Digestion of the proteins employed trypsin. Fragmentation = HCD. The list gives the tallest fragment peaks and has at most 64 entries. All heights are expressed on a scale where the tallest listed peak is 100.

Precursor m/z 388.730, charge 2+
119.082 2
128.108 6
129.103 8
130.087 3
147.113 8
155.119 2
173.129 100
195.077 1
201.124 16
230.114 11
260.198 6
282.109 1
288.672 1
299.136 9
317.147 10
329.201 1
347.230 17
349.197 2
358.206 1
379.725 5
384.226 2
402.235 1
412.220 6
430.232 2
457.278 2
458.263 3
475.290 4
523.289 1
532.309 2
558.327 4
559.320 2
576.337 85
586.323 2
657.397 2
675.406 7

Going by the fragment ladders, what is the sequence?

Precursor m/z 388.730, charge 2+, neutral mass 775.445 Da.

y-ion series, C-terminus onward, starting at 19.018 (water plus a proton):
y1 147.113: +128.095 = K
y2 260.198: +113.085 = L/I
y3 347.230: +87.032 = S
y4 475.290: +128.060 = Q
y5 576.337: +101.047 = T
y6 675.406: +99.069 = V
From: last y ion; to: whole peptide (MH+); difference: 101.05 = T

b series (read from the N-terminus; start 1.007, a proton):
b2 201.124: +200.117 = a gap that fits L/I + S, or T + V (order open)
b4 430.232: +229.108 = a gap that fits Q + T (order open)
From the final b ion to the whole peptide (MH+ minus water): 328.21 = a gap of unknown composition

Peptide: TVTQSLK | calculated mass: 775.444 Da. The mass differences alone cannot distinguish L from I.

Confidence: 99%
Ion assignments:
147.113 y1 +K
260.198 y2 +L
347.230 y3 +S
475.290 y4 +Q
576.337 y5 +T
288.672 y5++
675.406 y6 +V
201.124 b2 +TV
430.232 b4 +TQ
129.103 y1-H2O
130.087 y1-NH3
457.278 y4-H2O
458.263 y4-NH3
558.327 y5-H2O
657.397 y6-H2O
329.201 y6-H2O++
412.220 b4-H2O
173.129 a2
402.235 a4
379.725 p-H2O++
230.114 int TQ
299.136 int TQS-H2O
317.147 int TQS